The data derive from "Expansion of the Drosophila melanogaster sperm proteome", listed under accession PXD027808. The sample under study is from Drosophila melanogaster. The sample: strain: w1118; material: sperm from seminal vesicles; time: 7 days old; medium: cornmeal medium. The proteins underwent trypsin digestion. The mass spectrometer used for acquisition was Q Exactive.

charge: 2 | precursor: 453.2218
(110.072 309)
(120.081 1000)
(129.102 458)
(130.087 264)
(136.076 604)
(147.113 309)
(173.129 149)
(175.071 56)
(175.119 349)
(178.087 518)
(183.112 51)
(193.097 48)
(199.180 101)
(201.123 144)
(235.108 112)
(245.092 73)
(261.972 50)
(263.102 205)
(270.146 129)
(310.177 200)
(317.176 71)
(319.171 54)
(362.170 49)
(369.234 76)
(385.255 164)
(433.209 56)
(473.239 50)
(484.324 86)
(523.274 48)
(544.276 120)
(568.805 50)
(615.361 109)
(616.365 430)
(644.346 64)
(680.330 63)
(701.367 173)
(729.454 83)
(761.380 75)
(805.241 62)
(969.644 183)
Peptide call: (+42.01)-YGVAYYK, highly likely, 85%
Modifications: acetylation on the N-terminus; Explained intensity: 42%; Cleavages seen: 5 of 6; Protein: MIP05510p (CG12973, Q9VP43); Position in protein: 565-571; Measured neutral mass: 904.429 Da
Explained peaks: y1-H2O (129.102), y1-NH3 (130.087), imm(Y) (136.076), y1 (147.113), a1 (178.087), a2 (235.108), b2-H2O (245.092), b2 (263.102), y2 (310.177), b3 (362.170), b4 (433.209), y3 (473.239), y4 (544.276)